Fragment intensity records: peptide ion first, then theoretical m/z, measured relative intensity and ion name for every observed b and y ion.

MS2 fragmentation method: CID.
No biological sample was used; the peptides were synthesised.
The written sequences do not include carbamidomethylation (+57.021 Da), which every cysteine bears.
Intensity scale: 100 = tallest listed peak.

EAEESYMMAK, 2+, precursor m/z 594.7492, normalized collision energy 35
- 201.087[7%] <b2>
- 218.150[29%] <y2>
- 322.151[2%] <y5++>
- 330.130[7%] <b3>
- 349.190[55%] <y3>
- 365.667[2%] <y6++>
- 430.188[7%] <y7++>
- 459.172[10%] <b4>
- 480.231[71%] <y4>
- 494.709[13%] <y8++>
- 530.228[23%] <y9++>
- 546.204[7%] <b5>
- 643.294[77%] <y5>
- 709.268[2%] <b6>
- 730.326[100%] <y6>
- 840.308[4%] <b7>
- 859.369[41%] <y7>
- 971.349[5%] <b8>
- 988.411[19%] <y8>
- 1042.386[7%] <b9>
- 1059.448[1%] <y9>

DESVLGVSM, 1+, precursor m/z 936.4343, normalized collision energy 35
- 332.109[1%] <b3>
- 336.159[1%] <y3>
- 393.180[3%] <y4>
- 431.177[2%] <b4>
- 506.264[12%] <y5>
- 544.261[7%] <b5>
- 601.283[10%] <b6>
- 605.333[3%] <y6>
- 692.365[4%] <y7>
- 700.351[100%] <b7>
- 787.383[35%] <b8>
- 821.407[1%] <y8>

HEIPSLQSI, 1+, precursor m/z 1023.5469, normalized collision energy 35
- 347.193[2%] <y3>
- 380.193[7%] <b3>
- 460.277[2%] <y4>
- 477.246[2%] <b4>
- 547.309[1%] <y5>
- 564.278[5%] <b5>
- 644.361[100%] <y6>
- 677.362[18%] <b6>
- 757.445[36%] <y7>
- 805.420[32%] <b7>
- 886.488[1%] <y8>
- 892.452[18%] <b8>

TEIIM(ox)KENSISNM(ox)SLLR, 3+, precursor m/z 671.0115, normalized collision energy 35
- 201.147[1%] <y3++>
- 231.098[13%] <b2>
- 288.203[6%] <y2>
- 318.181[1%] <y5++>
- 344.182[12%] <b3>
- 366.702[1%] <b6++>
- 375.202[4%] <y6++>
- 401.287[4%] <y3>
- 418.718[14%] <y7++>
- 431.223[1%] <b7++>
- 457.266[9%] <b4>
- 475.260[8%] <y8++>
- 488.244[22%] <b8++>
- 488.319[22%] <y4>
- 518.776[4%] <y9++>
- 531.760[21%] <b9++>
- 575.798[6%] <y10++>
- 588.302[25%] <b10++>
- 604.301[8%] <b5>
- 631.818[7%] <b11++>
- 635.354[8%] <y5>
- 640.319[3%] <y11++>
- 688.840[1%] <b12++>
- 704.367[6%] <y12++>
- 732.396[1%] <b6>
- 749.397[18%] <y6>
- 762.358[13%] <b13++>
- 777.884[19%] <y13++>
- 805.874[3%] <b14++>
- 834.426[49%] <y14++>
- 836.429[100%] <y7>
- 861.439[6%] <b7>
- 862.416[7%] <b15++>
- 890.968[96%] <y15++>
- 918.958[9%] <b16++>
- 949.514[11%] <y8>
- 955.490[1%] <y16++>
- 975.482[6%] <b8>
- 1036.546[3%] <y9>
- 1062.514[9%] <b9>
- 1150.589[2%] <y10>
- 1175.598[10%] <b10>
- 1262.630[2%] <b11>
- 1407.726[1%] <y12>

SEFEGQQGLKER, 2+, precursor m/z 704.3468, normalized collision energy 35
- 217.082[7%] <b2>
- 304.162[11%] <y2>
- 364.150[7%] <b3>
- 429.743[1%] <y7++>
- 432.257[20%] <y3>
- 458.254[22%] <y8++>
- 493.193[7%] <b4>
- 522.775[12%] <y9++>
- 545.341[7%] <y4>
- 550.214[2%] <b5>
- 596.309[100%] <y10++>
- 602.362[42%] <y5>
- 678.273[4%] <b6>
- 730.421[25%] <y6>
- 806.332[4%] <b7>
- 858.479[10%] <y7>
- 863.353[2%] <b8>
- 915.501[72%] <y8>
- 976.437[4%] <b9>
- 1044.543[18%] <y9>
- 1104.532[2%] <b10>
- 1191.612[12%] <y10>
- 1233.575[9%] <b11>

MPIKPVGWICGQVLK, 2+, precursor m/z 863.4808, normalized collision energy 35
- 260.197[1%] <y2>
- 342.185[22%] <b3>
- 359.265[1%] <y3>
- 362.215[1%] <b7++>
- 409.234[1%] <y7++>
- 455.254[1%] <b8++>
- 470.280[10%] <b4>
- 487.324[1%] <y4>
- 502.273[1%] <y8++>
- 544.345[2%] <y5>
- 567.332[1%] <b5>
- 580.318[1%] <y10++>
- 620.323[1%] <b11++>
- 628.845[3%] <y11++>
- 666.401[5%] <b6>
- 684.352[5%] <b12++>
- 692.892[27%] <y12++>
- 704.376[6%] <y6>
- 723.422[2%] <b7>
- 733.886[3%] <b13++>
- 749.434[5%] <y13++>
- 790.428[1%] <b14++>
- 797.961[12%] <y14++>
- 817.460[7%] <y7>
- 909.502[3%] <b8>
- 1003.539[4%] <y8>
- 1022.586[5%] <b9>
- 1060.561[12%] <y9>
- 1159.629[3%] <y10>
- 1182.616[2%] <b10>
- 1239.638[3%] <b11>
- 1256.682[100%] <y11>
- 1367.696[2%] <b12>
- 1384.777[7%] <y12>
- 1466.765[4%] <b13>
- 1497.861[2%] <y13>
- 1579.849[2%] <b14>
- 1594.914[1%] <y14>